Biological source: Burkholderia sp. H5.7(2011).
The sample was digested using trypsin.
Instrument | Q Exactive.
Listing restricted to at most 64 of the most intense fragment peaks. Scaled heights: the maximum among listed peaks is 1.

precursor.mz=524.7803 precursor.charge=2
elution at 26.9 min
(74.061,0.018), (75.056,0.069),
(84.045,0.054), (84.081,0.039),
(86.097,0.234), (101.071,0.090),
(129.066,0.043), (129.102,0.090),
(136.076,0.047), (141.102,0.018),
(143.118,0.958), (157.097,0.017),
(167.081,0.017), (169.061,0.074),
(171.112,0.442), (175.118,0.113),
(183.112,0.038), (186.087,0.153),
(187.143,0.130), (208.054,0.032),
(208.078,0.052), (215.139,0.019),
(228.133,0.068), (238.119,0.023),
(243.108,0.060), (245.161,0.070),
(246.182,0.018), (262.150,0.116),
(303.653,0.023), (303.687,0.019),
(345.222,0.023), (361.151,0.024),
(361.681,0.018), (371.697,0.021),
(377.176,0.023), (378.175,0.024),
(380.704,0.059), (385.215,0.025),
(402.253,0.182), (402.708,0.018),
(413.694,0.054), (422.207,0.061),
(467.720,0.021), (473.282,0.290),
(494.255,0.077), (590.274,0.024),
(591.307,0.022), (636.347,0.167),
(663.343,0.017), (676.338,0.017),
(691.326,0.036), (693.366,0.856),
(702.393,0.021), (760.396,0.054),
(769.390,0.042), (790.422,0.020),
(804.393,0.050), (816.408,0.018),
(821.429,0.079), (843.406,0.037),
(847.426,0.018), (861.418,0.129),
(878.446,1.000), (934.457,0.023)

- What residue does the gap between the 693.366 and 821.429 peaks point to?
  The gap is 128.063, which matches glutamine (Q), residue mass 128.059.

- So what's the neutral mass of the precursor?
  1047.546 Da; that is (m/z − 1.00728) times 2.

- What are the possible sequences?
  #1 AVGQGYAGGLR, 99%

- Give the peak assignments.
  {"imm Q-NH3": 84.045, "imm L/I": 86.097, "imm Q": 101.071, "AG internal": 129.066, "VG-CO internal": 129.102, "imm Y": 136.076, "a2": 143.118, "VG internal": 157.097, "b2": 171.112, "y1": 175.118, "GQ internal": 186.087, "b3": 228.133, "GQG internal": 243.108, "y3": 345.222, "y4-NH3": 385.215, "y8-NH3++": 402.708, "y5": 473.282, "y6": 636.347, "y7-NH3": 676.338, "y7": 693.366, "y8-NH3": 804.393, "y8": 821.429, "y9-NH3": 861.418, "y9": 878.446}